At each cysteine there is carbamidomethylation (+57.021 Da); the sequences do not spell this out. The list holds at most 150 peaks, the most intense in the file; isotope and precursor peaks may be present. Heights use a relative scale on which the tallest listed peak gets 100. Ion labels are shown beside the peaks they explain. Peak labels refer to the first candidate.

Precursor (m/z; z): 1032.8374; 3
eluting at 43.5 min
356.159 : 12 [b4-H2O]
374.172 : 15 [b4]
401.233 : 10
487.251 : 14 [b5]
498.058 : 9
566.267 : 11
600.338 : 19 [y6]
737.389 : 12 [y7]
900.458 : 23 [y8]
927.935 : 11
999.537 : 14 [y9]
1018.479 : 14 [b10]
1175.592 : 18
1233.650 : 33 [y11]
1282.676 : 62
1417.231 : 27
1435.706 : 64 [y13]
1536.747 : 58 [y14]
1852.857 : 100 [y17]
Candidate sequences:
1) ATSNICTAQALLANMTAMYAVYHGPEGLK (90%)
Mods: only the fixed ones
Chemical formula: C134H214N36O42S3
Error: +0.8 ppm
Share of listed intensity explained: 72%
Cleavages seen: 11 of 28
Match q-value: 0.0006
Order taken from the database: A1-N4, C6-A10, A13-M15, A17-M18, Y19-A20, G24-K29

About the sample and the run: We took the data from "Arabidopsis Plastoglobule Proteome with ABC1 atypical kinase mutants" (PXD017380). The biological source of the sample is Arabidopsis thaliana. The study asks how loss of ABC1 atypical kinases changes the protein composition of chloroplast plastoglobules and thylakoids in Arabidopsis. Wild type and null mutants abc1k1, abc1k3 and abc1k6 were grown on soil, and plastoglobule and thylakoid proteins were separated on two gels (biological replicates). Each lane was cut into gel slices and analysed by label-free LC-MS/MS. Conditions of this sample: strain: Col-0; time: 2.5 weeks growth; medium: soil, 16 hour photoperiod. Peptides were generated by digestion with trypsin. Spectra were acquired on Q Exactive.